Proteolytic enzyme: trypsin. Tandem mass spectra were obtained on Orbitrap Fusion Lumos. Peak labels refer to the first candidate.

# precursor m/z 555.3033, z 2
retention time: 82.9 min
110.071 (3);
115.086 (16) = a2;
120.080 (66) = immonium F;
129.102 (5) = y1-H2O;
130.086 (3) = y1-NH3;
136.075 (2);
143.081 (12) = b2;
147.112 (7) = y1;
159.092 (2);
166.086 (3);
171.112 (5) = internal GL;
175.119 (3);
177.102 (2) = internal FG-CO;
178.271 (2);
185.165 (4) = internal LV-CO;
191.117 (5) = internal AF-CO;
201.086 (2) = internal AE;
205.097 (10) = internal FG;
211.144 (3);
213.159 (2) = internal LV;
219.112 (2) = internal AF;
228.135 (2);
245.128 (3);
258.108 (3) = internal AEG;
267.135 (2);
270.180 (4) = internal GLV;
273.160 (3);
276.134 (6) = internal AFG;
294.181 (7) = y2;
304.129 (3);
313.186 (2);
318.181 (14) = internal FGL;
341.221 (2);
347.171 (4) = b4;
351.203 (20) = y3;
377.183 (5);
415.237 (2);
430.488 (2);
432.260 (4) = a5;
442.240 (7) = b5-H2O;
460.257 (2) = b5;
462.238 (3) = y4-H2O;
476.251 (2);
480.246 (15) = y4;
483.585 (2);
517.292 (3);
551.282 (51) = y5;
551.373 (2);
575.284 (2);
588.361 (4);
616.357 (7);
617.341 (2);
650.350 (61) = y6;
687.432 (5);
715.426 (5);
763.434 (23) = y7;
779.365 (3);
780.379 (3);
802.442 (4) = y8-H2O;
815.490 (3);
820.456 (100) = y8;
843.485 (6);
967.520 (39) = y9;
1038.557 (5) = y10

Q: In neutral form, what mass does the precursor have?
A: 1108.592 Da, the result of (m/z minus 1.00728) times 2.

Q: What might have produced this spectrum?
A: AAFGLVAEGFK (confident)

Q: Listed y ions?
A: y1, y2, y3, y4, y5, y6, y7, y8, y9 and y10.

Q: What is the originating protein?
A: FAD-dependent oxidoreductase 2 FAD-binding domain-containing protein (g.39760, A0A1B6GI14, Cuerna arida), residues 74 to 84 (shared; other genes: 2).

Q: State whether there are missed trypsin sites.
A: None were missed.